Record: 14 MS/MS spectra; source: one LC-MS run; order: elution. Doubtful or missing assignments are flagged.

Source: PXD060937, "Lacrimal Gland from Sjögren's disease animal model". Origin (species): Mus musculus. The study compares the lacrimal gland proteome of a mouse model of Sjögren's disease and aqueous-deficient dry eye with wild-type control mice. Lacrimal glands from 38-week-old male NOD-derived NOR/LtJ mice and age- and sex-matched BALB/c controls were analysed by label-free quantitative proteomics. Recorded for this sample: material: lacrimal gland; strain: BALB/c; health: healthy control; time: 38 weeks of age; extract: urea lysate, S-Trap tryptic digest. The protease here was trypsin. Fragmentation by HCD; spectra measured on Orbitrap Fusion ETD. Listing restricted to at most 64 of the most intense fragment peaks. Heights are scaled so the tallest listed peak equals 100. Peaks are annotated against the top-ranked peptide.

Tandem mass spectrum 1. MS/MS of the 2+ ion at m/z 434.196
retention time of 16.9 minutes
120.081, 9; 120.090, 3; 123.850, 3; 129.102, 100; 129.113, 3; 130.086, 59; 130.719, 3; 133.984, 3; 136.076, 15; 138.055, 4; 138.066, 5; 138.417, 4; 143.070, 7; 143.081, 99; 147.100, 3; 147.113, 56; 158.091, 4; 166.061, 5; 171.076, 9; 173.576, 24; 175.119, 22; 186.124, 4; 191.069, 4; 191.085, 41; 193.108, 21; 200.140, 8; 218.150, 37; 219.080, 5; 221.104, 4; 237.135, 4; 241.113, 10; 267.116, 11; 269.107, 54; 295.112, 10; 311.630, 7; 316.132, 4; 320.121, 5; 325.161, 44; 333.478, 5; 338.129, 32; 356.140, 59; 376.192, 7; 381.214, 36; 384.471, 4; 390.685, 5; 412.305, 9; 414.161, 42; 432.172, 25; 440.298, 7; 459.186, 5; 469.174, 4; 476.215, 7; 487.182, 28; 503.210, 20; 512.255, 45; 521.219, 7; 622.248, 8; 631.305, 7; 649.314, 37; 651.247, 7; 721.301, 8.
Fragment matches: y1-H2O = 129.10 | y1-NH3 = 130.09 | imm. Y = 136.08 | y1 = 147.11 | a2 = 191.09 | y2-H2O = 200.14 | y2 = 218.15 | b2 = 219.08 | internal-MH-CO = 241.11 | internal-MY-CO = 267.12 | internal-MH = 269.11 | internal-MY = 295.11 | y5(2+) = 325.16 | b3-H2O = 338.13 | b3 = 356.14 | y3 = 381.21 | y6(2+) = 390.69 | internal-HMY = 432.17 | a4 = 459.19 | b4-H2O = 469.17 | b4 = 487.18 | internal-HMYA = 503.21 | y4 = 512.26 | y5 = 649.31
Suggested sequence: SMHMYAK (0.99)
Elemental formula: C37H58N10O10S2 | Monoisotopic mass: 866.3779 Da | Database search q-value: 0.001 | Protein: Pyruvate dehydrogenase E1 component subunit alpha, somatic form, mitochondrial (Pdha1, P35486)

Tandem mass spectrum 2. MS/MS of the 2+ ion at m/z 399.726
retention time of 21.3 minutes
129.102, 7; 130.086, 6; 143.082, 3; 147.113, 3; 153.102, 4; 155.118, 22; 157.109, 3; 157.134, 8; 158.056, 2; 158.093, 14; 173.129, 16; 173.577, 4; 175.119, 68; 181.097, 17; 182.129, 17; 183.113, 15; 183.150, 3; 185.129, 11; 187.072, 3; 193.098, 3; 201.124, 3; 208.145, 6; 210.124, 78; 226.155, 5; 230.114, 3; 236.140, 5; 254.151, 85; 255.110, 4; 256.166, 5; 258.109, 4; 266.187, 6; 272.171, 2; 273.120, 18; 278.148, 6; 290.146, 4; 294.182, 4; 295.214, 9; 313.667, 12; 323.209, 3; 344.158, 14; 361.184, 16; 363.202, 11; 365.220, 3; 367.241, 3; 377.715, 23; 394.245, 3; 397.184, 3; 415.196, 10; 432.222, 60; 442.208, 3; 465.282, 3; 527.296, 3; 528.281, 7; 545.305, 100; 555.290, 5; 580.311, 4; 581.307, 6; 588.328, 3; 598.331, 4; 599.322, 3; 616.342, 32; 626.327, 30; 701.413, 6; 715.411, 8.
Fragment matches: internal-AA = 143.08 | a2 = 155.12 | y1-H2O = 157.11 | internal-AI-CO = 157.13 | y1-NH3 = 158.09 | y1 = 175.12 | b2 = 183.11 | internal-AI = 185.13 | internal-AD = 187.07 | a3 = 226.16 | b3-H2O = 236.14 | b3 = 254.15 | internal-AIA = 256.17 | internal-AAD = 258.11 | y2-NH3 = 273.12 | y2 = 290.15 | y3-NH3 = 344.16 | y3 = 361.18 | y4-NH3 = 415.20 | y4 = 432.22 | y5-H2O = 527.30 | y5-NH3 = 528.28 | y5 = 545.31 | y6-H2O = 598.33 | y6-NH3 = 599.32 | y6 = 616.34 | y7 = 715.41
Suggested sequence: T[Dehydrated]VAIAADR (0.90)
Elemental formula: C34H59N11O11 | Monoisotopic mass: 797.4396 Da | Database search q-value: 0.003

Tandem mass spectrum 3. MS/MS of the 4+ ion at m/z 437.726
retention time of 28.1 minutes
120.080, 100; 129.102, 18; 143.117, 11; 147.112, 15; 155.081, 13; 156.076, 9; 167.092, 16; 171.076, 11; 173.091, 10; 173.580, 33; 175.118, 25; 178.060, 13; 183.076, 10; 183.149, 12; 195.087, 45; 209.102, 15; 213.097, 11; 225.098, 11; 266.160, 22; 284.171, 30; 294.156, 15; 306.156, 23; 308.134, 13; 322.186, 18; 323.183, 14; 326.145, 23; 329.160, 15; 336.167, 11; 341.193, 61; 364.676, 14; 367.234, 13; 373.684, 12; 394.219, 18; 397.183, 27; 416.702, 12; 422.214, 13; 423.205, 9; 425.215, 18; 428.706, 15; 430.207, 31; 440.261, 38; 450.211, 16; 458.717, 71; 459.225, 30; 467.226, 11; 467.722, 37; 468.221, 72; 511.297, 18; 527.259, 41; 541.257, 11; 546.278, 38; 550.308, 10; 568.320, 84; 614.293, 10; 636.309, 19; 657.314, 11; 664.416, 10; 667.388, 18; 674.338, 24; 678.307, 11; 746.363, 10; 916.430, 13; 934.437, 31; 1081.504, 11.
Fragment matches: imm. F = 120.08 | y1-H2O = 129.10 | y1 = 147.11 | internal-AT[Dehydrated] = 155.08 | internal-GH-CO = 167.09 | b2-H2O = 171.08 | internal-GH = 195.09 | internal-HA = 209.10 | internal-SH = 225.10 | y2-H2O = 266.16 | y2 = 284.17 | internal-VGH = 294.16 | b3-H2O = 308.13 | y3-H2O = 323.18 | b3 = 326.15 | y3 = 341.19 | b4 = 397.18 | b10-H2O(2+) = 430.21 | y4 = 440.26 | b5-H2O = 450.21 | b11-H2O(2+) = 458.72 | internal-PAAT[Dehydrated]SG = 467.23 | b11(2+) = 467.72 | b5 = 468.22 | y5 = 511.30 | b12(2+) = 541.26 | y6 = 568.32 | b7 = 636.31 | y7 = 667.39 | b11-H2O = 916.43 | b11 = 934.44 | b12 = 1081.50
Suggested sequence: TSHAAPAAT[Dehydrated]SGFVGAVGHK (0.55); alternatively TSHAAPAATS[Dehydrated]GFVGAVGHK (0.30)
These differ only in where the modification sits.
Protein: Peroxisomal multifunctional enzyme type 2 (Hsd17b4, P51660)

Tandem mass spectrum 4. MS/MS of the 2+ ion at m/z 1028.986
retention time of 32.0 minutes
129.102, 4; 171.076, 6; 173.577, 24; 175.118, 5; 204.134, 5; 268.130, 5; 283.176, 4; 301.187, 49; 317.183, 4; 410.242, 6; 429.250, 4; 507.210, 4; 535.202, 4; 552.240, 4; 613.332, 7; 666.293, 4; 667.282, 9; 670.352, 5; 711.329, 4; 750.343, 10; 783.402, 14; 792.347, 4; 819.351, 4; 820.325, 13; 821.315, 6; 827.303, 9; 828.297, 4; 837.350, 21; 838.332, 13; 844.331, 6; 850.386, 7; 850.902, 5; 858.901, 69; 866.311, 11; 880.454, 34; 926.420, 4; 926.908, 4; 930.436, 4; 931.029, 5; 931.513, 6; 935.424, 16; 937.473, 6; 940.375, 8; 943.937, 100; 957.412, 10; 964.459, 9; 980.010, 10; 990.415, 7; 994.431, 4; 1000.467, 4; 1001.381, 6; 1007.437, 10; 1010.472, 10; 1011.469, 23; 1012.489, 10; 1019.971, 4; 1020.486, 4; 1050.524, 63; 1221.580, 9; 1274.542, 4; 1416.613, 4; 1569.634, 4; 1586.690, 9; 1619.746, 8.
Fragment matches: y1-H2O = 129.10 | internal-P[Oxidation]G = 171.08 | y2 = 204.13 | internal-P[Oxidation]GP = 268.13 | y3-H2O = 283.18 | y3 = 301.19 | y5 = 429.25 | internal-P[Oxidation]GPP[Oxidation]GN = 552.24 | y7 = 613.33 | y8 = 670.35 | y9 = 783.40 | y19-NH3(2+) = 850.39 | y19(2+) = 858.90 | y10 = 880.45 | y21-NH3(2+) = 935.42 | y11 = 937.47 | y21(2+) = 943.94 | y22(2+) = 1000.47 | precursor-NH3(2+) = 1020.49 | y12 = 1050.52 | y14 = 1221.58 | y18 = 1619.75
Suggested sequence: GLP[Oxidation]GPP[Oxidation]GNNGNP[Oxidation]GPP[Oxidation]GPSGAPGK (0.70)

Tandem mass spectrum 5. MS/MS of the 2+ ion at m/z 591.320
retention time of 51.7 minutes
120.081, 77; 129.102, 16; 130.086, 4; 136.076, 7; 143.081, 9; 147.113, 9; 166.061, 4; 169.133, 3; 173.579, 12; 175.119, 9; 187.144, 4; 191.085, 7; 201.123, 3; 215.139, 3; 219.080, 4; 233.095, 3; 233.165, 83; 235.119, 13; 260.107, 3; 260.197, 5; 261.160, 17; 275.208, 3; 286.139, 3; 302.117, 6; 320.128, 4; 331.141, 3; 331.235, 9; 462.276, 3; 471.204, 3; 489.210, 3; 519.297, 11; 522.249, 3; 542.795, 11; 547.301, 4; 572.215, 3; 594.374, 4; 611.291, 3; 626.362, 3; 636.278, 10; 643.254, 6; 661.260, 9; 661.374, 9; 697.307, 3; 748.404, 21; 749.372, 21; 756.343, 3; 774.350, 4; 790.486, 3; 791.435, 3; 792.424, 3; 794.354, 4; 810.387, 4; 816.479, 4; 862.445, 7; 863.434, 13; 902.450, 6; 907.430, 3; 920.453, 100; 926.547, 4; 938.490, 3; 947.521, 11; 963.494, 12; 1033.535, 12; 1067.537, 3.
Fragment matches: y1-H2O = 129.10 | y1-NH3 = 130.09 | y1 = 147.11 | b2 = 235.12 | y2 = 275.21 | y9(2+) = 542.80 | b7 = 794.35 | y7 = 816.48 | b8 = 907.43 | y8 = 947.52
Suggested sequence: PHMDIEALKK (0.85)
Elemental formula: C52H88N14O15S | Monoisotopic mass: 1180.6274 Da | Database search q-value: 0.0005 | Protein: Large ribosomal subunit protein uL1 (Rpl10a, P53026)

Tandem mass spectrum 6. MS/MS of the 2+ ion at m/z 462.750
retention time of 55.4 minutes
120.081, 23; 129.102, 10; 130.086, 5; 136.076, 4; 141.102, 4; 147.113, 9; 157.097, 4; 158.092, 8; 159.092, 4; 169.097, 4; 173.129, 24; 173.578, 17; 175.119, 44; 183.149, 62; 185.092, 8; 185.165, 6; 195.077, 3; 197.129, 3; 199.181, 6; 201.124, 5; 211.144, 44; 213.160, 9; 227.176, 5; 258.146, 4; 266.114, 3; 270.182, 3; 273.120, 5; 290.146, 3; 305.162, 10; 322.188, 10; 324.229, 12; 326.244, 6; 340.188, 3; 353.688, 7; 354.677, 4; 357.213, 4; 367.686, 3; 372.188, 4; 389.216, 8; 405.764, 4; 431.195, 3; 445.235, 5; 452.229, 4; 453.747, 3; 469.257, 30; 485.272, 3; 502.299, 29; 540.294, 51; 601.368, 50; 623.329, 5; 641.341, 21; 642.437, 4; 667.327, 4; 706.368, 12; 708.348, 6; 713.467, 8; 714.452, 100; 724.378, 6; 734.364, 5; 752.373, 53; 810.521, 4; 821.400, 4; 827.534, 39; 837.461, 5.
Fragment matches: imm. F = 120.08 | y1-NH3 = 158.09 | a2 = 173.13 | y1 = 175.12 | b2 = 201.12 | y2-NH3 = 305.16 | y2 = 322.19 | y6-H2O(2+) = 353.69 | y3-NH3 = 452.23 | precursor-H2O(2+) = 453.75 | y3 = 469.26 | y4 = 540.29 | y5-H2O = 623.33 | y5 = 641.34 | y6-H2O = 706.37 | y6 = 724.38 | y7 = 837.46
Suggested sequence: SLT[Dehydrated]TAFFR (0.85)
Elemental formula: C44H65N11O11 | Monoisotopic mass: 923.4865 Da | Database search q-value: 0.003

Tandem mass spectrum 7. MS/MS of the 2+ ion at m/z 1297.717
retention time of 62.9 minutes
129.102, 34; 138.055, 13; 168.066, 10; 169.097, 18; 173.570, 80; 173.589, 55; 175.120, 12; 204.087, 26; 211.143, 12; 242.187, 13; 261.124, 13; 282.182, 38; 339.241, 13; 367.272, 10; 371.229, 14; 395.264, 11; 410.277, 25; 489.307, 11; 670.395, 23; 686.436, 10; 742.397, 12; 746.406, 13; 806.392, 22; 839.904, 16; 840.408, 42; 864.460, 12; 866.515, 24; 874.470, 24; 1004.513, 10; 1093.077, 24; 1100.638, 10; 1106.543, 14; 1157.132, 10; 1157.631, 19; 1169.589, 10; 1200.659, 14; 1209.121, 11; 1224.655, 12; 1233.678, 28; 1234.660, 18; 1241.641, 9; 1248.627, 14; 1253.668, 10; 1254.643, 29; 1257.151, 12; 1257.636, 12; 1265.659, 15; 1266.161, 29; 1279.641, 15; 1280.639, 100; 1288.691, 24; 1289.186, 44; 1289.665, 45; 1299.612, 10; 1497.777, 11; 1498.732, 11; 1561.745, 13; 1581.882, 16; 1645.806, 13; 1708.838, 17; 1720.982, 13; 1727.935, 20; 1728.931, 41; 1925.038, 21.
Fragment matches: y1-H2O = 129.10 | b2 = 169.10 | y2-H2O = 242.19 | b3 = 282.18 | internal-PLK = 339.24 | y3-NH3 = 371.23 | b4 = 410.28 | y4 = 489.31 | b6 = 670.40 | y6 = 746.41 | b8 = 866.52 | y7 = 874.47 | y19(2+) = 1093.08 | y9 = 1100.64 | y20(2+) = 1157.13 | y20(2+) M+1 = 1157.63 | b22(2+) = 1224.66 | y22-NH3(2+) = 1253.67 | precursor-H2O(2+) = 1288.69 | precursor-NH3(2+) = 1289.19 | b16 = 1720.98 | y15 = 1728.93 | y17 = 1925.04
Suggested sequence: APLKPYPVPTSDN[Deamidated]ILIQEQTQLK (0.80); alternatively APLKPYPVPTSDNILIQEQTQLK picked at isotope +1 (0.10)
A deamidated peptide is hard to tell from a heavier isotope of the unmodified one.
Protein: Isoleucine--tRNA ligase, cytoplasmic (Iars1, Q8BU30)

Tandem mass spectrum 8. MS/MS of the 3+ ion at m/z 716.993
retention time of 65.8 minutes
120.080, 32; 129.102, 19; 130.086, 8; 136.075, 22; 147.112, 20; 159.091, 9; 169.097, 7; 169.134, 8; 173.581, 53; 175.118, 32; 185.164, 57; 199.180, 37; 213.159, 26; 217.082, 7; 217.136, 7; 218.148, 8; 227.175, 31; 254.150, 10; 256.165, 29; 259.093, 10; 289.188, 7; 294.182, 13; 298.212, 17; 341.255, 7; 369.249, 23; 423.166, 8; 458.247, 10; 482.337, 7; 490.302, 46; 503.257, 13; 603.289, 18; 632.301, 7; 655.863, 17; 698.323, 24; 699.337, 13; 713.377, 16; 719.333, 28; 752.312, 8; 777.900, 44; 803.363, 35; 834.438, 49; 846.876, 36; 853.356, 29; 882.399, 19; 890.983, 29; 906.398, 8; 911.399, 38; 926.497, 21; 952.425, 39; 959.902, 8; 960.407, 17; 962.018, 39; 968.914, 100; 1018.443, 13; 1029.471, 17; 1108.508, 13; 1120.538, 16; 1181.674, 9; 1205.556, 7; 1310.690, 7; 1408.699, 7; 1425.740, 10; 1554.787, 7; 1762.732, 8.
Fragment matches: imm. F = 120.08 | imm. Y = 136.08 | y1 = 175.12 | a2 = 185.16 | b2 = 213.16 | y4 = 503.26 | y5 = 632.30 | y6 = 719.33 | y13(2+) = 803.36 | y14(2+) = 846.88 | y7 = 882.40 | b8 = 906.40 | y15(2+) = 911.40 | y16-H2O(2+) = 959.90 | y16-NH3(2+) = 960.41 | y16(2+) = 968.91 | y17(2+) = 1018.44 | y8 = 1029.47
Suggested sequence: LVDESPENLTFYSENVDR with a sodium ion in place of a proton (+21.982 Da); the site is not settled (0.90)
Protein: Odorant-binding protein 1a (Obp1a, Q9D3H2)

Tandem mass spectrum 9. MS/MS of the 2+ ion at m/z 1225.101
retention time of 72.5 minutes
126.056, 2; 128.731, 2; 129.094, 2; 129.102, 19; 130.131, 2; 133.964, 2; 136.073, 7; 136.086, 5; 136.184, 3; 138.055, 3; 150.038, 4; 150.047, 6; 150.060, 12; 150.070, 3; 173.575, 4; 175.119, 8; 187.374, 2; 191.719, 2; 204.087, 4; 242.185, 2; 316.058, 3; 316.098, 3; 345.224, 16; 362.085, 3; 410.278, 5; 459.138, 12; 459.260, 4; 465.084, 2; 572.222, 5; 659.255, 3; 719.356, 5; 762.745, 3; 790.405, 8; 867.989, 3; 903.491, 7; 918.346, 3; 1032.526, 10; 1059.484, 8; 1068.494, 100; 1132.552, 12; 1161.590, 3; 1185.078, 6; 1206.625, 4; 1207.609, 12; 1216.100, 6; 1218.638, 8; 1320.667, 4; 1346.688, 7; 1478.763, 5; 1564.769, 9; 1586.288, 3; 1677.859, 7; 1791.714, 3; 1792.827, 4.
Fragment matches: y1 = 175.12 | internal-LK = 242.19 | y3 = 345.22 | internal-PC[Methylthio]D = 362.09 | b4 = 410.28 | internal-PPC[Methylthio]D = 459.14 | internal-PPC[Methylthio]DL = 572.22 | internal-PPC[Methylthio]DLS = 659.26 | y8 = 790.41 | y9 = 903.49 | y10 = 1032.53 | y20-H2O(2+) = 1059.48 | y20(2+) = 1068.49 | y21(2+) = 1132.55 | precursor-NH3(2+) = 1216.10 | y12 = 1218.64 | y13 = 1346.69 | y15 = 1564.77 | y16 = 1677.86
Suggested sequence: ALKPPC[Methylthio]DLSMQSVEIAGTTDGIR picked at isotope +1 (0.99)
Elemental formula: C102H174N28O35S3 | Monoisotopic mass: 2447.1859 Da | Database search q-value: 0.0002 | Protein: Long-chain-fatty-acid--CoA ligase 1 (Acsl1, P41216)

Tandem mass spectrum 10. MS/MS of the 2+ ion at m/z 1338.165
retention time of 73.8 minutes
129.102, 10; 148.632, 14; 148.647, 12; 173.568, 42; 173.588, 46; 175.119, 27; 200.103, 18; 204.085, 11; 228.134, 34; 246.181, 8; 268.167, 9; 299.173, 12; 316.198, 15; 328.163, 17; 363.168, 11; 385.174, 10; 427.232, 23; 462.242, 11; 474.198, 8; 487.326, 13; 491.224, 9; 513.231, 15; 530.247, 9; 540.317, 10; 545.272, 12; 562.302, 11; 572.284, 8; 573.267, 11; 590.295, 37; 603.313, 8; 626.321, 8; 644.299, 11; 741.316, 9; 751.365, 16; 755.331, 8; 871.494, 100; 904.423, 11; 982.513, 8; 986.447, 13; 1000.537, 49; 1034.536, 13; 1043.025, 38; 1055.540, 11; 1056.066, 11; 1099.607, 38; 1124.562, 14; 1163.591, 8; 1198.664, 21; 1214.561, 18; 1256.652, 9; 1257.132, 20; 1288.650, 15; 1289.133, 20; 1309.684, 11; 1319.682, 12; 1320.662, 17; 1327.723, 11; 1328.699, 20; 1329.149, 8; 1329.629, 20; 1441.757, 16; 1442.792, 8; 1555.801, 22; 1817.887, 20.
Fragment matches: y1-H2O = 129.10 | internal-QA = 200.10 | b2 = 228.13 | y2 = 246.18 | internal-PGI = 268.17 | b3 = 299.17 | internal-QAQ = 328.16 | internal-AQY = 363.17 | internal-EPSA = 385.17 | b4 = 427.23 | y4 = 487.33 | internal-QAQY = 491.22 | internal-PSAEQ = 513.23 | internal-PGIC[Methylthio]I = 530.25 | a5 = 562.30 | b5-H2O = 572.28 | b5-NH3 = 573.27 | b5 = 590.30 | internal-PSAEQI = 626.32 | y8 = 871.49 | y9 = 1000.54 | y19(2+) = 1043.03 | y10 = 1099.61 | y20(2+) = 1124.56 | y11 = 1198.66 | y12 = 1327.72 | precursor-NH3(2+) = 1329.15 | b12-H2O = 1329.63 | y13 = 1441.76 | y14 = 1555.80 | y16 = 1817.89
Suggested sequence: VQAQYPGIC[Methylthio]INNEVVEPSAEQIVK picked at isotope +1 (0.99)
Elemental formula: C116H188N30O38S2 | Monoisotopic mass: 2673.3142 Da | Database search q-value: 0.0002 | Protein: Histamine N-methyltransferase (Hnmt, Q91VF2)

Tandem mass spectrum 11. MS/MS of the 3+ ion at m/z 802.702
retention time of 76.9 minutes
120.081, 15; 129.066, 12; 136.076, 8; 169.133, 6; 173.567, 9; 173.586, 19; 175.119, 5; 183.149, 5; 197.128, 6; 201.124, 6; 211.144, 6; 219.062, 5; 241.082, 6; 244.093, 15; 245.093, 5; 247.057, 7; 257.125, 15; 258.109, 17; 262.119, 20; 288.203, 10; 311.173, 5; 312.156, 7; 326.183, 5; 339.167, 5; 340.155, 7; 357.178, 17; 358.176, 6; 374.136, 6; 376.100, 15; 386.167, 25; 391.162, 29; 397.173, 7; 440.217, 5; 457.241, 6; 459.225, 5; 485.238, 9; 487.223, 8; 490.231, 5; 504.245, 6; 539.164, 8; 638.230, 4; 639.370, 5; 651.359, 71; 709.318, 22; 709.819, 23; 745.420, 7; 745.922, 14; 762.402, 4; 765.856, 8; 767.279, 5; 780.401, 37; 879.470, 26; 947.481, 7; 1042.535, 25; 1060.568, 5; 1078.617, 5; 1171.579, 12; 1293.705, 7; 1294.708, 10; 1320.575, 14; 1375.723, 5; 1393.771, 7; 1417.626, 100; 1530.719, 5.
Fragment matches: imm. F = 120.08 | b2 = 129.07 | imm. Y = 136.08 | y1 = 175.12 | internal-LP-CO = 183.15 | internal-LP = 211.14 | internal-PC[Methylthio]-CO = 219.06 | internal-NE = 244.09 | internal-PC[Methylthio] = 247.06 | b3 = 257.13 | internal-QE = 258.11 | internal-FN = 262.12 | y2 = 288.20 | y5(2+) = 326.18 | internal-QEV-H2O = 339.17 | internal-QEV = 357.18 | a4 = 358.18 | internal-PC[Methylthio]E = 376.10 | b4 = 386.17 | internal-FNE = 391.16 | a5 = 457.24 | b5 = 485.24 | internal-EVFN = 490.23 | internal-QEVF = 504.25 | internal-PC[Methylthio]EY = 539.16 | internal-PC[Methylthio]EYV = 638.23 | y5 = 651.36 | y11(2+) = 709.32 | y11(2+) M+1 = 709.82 | y12(2+) = 765.86 | internal-PC[Methylthio]EYVE = 767.28 | y6 = 780.40 | y7 = 879.47 | y8 = 1042.54 | y9 = 1171.58 | y10 = 1320.58 | y11 = 1417.63 | y12 = 1530.72
Suggested sequence: GAQEVFNELPC[Methylthio]EYVEPHELR picked at isotope +1 (0.99)
Elemental formula: C105H157N27O34S2 | Monoisotopic mass: 2404.0828 Da | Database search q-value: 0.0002 | Protein: Alpha-aminoadipic semialdehyde synthase, mitochondrial (Aass, Q99K67)

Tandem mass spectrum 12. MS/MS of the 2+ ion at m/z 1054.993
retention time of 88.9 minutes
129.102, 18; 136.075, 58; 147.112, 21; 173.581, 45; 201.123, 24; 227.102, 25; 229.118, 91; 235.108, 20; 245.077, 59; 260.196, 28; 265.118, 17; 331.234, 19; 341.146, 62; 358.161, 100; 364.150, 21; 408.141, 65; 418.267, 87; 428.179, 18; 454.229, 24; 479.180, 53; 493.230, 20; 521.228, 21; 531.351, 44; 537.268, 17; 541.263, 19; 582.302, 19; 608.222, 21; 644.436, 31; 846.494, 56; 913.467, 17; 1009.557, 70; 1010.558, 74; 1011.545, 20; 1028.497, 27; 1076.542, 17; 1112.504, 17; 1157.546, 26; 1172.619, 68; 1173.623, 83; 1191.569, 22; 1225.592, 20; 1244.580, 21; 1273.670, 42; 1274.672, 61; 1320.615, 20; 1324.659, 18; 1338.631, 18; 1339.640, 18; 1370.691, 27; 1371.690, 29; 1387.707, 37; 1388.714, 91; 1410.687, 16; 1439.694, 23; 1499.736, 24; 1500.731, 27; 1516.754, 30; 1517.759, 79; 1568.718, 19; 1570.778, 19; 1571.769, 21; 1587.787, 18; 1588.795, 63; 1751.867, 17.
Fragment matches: y1-H2O = 129.10 | imm. Y = 136.08 | y1 = 147.11 | a2 = 201.12 | b2 = 229.12 | internal-YA = 235.11 | internal-DE = 245.08 | y2 = 260.20 | internal-TY = 265.12 | y3 = 331.23 | b3 = 358.16 | internal-EYA = 364.15 | internal-DEY = 408.14 | y4 = 418.27 | internal-DEYA = 479.18 | a4 = 493.23 | b4 = 521.23 | y5 = 531.35 | y6 = 644.44 | y8 = 846.49 | y9 = 1009.56 | y9 M+1 = 1010.56 | y10 = 1172.62 | y10 M+1 = 1173.62 | y11 = 1273.67 | y11 M+1 = 1274.67 | y12-H2O = 1370.69 | y12-NH3 = 1371.69 | y12 = 1388.71 | y13-H2O = 1499.74 | y13-NH3 = 1500.73 | y13 = 1517.76 | y14-H2O = 1570.78 | y14-NH3 = 1571.77 | y14 = 1588.80 | y15 = 1751.87
Suggested sequence: IDEYAEN[Deamidated]TYYSDIISALK (0.75); alternatively IDEYAENTYYSDIISALK picked at isotope +1 (0.10)
A deamidated peptide is hard to tell from a heavier isotope of the unmodified one.

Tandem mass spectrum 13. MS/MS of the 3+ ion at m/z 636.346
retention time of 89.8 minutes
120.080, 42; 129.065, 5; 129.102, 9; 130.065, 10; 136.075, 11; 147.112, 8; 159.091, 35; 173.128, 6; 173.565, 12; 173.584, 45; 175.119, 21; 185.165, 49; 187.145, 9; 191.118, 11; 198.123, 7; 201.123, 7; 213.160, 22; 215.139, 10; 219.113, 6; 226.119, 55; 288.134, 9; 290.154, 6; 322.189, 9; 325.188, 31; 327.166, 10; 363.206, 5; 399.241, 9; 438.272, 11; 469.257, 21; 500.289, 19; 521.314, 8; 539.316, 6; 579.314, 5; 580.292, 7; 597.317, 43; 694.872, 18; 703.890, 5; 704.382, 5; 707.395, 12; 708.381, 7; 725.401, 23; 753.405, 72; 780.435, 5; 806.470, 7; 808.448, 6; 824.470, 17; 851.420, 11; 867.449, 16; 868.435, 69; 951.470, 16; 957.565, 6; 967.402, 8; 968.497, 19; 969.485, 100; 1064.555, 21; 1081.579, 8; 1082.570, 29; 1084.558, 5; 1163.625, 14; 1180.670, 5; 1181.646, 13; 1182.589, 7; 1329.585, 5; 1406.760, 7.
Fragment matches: imm. F = 120.08 | imm. W = 159.09 | y1 = 175.12 | a2 = 185.17 | internal-LT-CO = 187.15 | internal-PQ-CO = 198.12 | b2 = 213.16 | internal-LT = 215.14 | internal-PQ = 226.12 | internal-WT = 288.13 | y2 = 322.19 | internal-PQV = 325.19 | internal-TPQ = 327.17 | b3 = 399.24 | internal-PQVL = 438.27 | y3 = 469.26 | b4 = 500.29 | y4-NH3 = 580.29 | y4 = 597.32 | y12-H2O(2+) = 694.87 | b6-H2O = 707.40 | b6-NH3 = 708.38 | b6 = 725.40 | y6 = 753.41 | b7-H2O = 806.47 | b7 = 824.47 | y7 = 868.44 | y8-H2O = 951.47 | y8 = 969.49 | y9-H2O = 1064.56 | y9 = 1082.57 | y10-H2O = 1163.63 | y10 = 1181.65 | y12 = 1406.76
Suggested sequence: VLWTPQVLTN[Deamidated]GVQFFR picked at isotope +1 (0.90)
Elemental formula: C91H136N22O23 | Monoisotopic mass: 1905.0149 Da | Protein: Galactose mutarotase (Galm, Q8K157)

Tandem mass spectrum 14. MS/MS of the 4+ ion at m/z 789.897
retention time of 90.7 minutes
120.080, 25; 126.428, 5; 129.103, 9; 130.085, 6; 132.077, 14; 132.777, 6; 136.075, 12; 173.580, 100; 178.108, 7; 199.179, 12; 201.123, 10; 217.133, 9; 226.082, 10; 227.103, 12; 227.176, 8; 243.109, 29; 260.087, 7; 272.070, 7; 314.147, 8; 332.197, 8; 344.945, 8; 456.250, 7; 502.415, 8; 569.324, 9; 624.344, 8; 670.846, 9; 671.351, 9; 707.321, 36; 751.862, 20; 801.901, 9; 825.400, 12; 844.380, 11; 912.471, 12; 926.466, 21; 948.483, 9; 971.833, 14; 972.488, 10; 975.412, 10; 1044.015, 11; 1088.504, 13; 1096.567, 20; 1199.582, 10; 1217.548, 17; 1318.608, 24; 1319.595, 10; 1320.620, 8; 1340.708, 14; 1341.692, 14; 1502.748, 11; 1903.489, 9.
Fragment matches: imm. F = 120.08 | y1-H2O = 129.10 | y1-NH3 = 130.09 | b2-NH3 = 226.08 | b2 = 243.11 | b3 = 314.15 | internal-AFL = 332.20 | y7 = 707.32 | y14(2+) = 751.86 | y8 = 844.38 | y28(3+) = 971.83 | y9 = 975.41 | y20(2+) = 1044.02 | y10 = 1088.50 | y11 = 1217.55
Suggested sequence: NQAFLTGSHISVADLVAITELMHPVSAGC[Methylthio]K picked at isotope +1 (0.90)
Elemental formula: C137H223N37O42S3 | Monoisotopic mass: 3154.5613 Da | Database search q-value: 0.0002 | Protein: Glutathione S-transferase theta-3 (Gstt3, Q99L20)